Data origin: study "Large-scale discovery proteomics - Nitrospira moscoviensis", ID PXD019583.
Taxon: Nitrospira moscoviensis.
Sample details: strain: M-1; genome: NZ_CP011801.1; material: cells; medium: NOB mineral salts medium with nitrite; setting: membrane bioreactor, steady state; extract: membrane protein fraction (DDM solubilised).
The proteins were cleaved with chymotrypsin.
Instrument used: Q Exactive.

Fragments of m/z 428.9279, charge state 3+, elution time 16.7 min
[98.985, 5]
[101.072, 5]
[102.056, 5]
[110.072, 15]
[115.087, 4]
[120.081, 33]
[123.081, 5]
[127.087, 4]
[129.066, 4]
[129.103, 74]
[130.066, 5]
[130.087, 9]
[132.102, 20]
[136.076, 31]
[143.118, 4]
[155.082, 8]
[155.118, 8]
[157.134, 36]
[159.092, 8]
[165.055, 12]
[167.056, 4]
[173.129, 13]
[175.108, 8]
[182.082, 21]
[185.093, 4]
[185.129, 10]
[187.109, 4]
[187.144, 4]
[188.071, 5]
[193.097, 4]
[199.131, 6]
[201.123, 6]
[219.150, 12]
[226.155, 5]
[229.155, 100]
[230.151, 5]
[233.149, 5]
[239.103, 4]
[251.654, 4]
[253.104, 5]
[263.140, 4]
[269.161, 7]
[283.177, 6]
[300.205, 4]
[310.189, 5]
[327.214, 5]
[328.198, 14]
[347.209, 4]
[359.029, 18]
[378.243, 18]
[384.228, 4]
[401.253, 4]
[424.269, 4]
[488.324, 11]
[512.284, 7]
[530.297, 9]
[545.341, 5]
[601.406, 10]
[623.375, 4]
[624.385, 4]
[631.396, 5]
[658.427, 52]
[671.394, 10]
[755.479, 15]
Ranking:
1. TTKAGAPGIRVTL (prob. 0.99)
Molecular formula: C56H101N17O17; Calculated mass: 1283.7561 Da; Mass error: +4.5 ppm; Matched intensity: 25%; Cleavages seen: 6 of 12; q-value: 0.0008; Taxon: Nitrospira moscoviensis; Precursor neutral mass: 1283.762 Da; Termini: one end was not made by the enzyme
Annotation: y1 (132.102), a2 (175.108), b2-H2O (185.093), y2 (233.149), internal GIR (327.214), internal KAGA (328.198), y7 2+ (378.243), b4-H2O (384.228), internal PGIR (424.269), y4 (488.324), b6-H2O (512.284), b6 (530.297), y5 (601.406), internal PGIRVT (624.385), y6 (658.427), y7 (755.479)